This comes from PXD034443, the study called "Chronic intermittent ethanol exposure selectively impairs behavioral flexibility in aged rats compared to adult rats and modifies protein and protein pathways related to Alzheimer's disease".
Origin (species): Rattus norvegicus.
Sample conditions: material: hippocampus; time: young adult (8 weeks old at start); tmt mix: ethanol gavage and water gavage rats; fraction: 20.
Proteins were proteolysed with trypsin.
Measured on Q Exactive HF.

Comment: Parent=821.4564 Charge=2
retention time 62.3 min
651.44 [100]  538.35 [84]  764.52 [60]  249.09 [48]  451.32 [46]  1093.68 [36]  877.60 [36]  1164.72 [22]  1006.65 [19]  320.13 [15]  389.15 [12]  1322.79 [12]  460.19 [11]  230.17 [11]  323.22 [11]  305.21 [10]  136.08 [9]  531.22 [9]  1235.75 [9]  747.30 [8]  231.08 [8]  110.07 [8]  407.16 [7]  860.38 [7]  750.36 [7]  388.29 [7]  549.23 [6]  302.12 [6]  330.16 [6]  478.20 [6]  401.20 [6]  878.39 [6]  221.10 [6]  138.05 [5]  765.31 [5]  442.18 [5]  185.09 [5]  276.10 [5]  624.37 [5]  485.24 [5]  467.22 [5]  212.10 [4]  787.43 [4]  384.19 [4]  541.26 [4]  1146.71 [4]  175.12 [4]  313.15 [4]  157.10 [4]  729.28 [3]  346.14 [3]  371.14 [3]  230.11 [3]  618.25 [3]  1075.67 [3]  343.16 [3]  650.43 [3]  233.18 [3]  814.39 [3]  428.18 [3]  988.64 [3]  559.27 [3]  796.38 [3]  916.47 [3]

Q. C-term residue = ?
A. The residue is lysine (K).

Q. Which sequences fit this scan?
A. M(ox)TASAASELILSK(tmtpro) (99%)

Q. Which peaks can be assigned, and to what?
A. {"b2-64": 185.09, "ASA-18 internal": 212.10, "a2": 221.10, "ASA internal": 230.11, "b2-18": 231.08, "b2": 249.09, "b3-18": 302.12, "intact tag": 305.21, "b3": 320.13, "SEL internal": 330.16, "b4-64": 343.16, "b4-18": 389.15, "b4": 407.16, "y1": 451.32, "b5-18": 460.19, "b5": 478.20, "b6-64": 485.24, "b6-18": 531.22, "y2": 538.35, "b6": 549.23, "b7-18": 618.25, "y3": 651.44, "b8-18": 747.30, "y4": 764.52, "b8": 765.31, "b9-64": 814.39, "b9-18": 860.38, "y5": 877.60, "b9": 878.39, "y6-18": 988.64, "y6": 1006.65, "y7-18": 1075.67, "y7": 1093.68, "y8-18": 1146.71, "y8": 1164.72, "y9": 1235.75, "y10": 1322.79}

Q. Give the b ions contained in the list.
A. b2, b3, b4, b5, b6, b8 and b9.